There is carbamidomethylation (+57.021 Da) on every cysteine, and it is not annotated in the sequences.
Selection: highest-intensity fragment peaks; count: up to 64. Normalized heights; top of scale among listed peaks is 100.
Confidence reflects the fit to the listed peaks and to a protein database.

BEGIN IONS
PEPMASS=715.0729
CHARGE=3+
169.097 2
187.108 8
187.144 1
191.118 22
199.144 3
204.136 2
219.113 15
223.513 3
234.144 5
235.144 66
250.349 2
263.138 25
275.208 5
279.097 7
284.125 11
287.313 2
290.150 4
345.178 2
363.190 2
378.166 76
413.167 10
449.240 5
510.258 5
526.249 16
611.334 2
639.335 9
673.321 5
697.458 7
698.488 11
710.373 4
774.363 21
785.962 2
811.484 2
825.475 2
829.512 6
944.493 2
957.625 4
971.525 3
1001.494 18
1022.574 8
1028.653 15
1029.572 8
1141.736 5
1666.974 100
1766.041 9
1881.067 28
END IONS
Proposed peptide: VYDVPADELIAKLAEQLKK (confidence 99%)
Modifications: none; Chemical formula: C98H163N23O30; Precursor mass error: +1.5 ppm; Intensity explained: 70%; Source protein: Small ribosomal subunit protein eS19 (rps19e, A0A060HNG4); Position in protein: 4-22
Fragment assignments:
275.208 y2
829.512 y7
1028.653 y9
1141.736 y10
1666.974 y15
1766.041 y16
1881.067 y17
1022.574 y18++
263.138 b2
378.166 b3
825.475 y15-NH3++
235.144 a2
169.097 int PA
279.097 int YD
284.125 int PAD
413.167 int PADE
526.249 int PADEL
639.335 int PADELI

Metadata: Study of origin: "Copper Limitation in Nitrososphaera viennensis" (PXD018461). The sample is from Nitrososphaera viennensis EN76. Sample details: strain: EN76; material: cells; treatment: copper limitation (TETA chelator); time: 13 days; extract: TRIzol protein extract. Peptides were produced with trypsin as the protease. Spectra from Q Exactive Plus. These are deconvoluted peaks, so an ion of higher charge, the precursor included, can appear at its 1+ m/z.